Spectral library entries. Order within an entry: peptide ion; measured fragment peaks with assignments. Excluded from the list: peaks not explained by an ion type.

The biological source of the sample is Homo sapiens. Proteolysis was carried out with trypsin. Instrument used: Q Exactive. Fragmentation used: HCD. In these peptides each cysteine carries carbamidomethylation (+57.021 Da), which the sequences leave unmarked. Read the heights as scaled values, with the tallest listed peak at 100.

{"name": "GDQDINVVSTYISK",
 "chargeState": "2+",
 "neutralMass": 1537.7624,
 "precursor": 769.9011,
 "peaks": [[129.104, 24, "y1-18"], [130.088, 8, "y1-17"], [136.077, 100, "imm. Y"], [147.115, 19, "y1"], [173.057, 7, "b2"], [234.147, 9, "y2"], [347.236, 10, "y3"], [398.142, 9, "b4-18"], [416.148, 24, "b4"], [501.240, 9, "a5"], [529.233, 9, "b5"], [698.377, 20, "y6"], [797.447, 22, "y7"], [896.513, 14, "y8"], [1010.566, 25, "y9"]]}
Estimated probability: 99%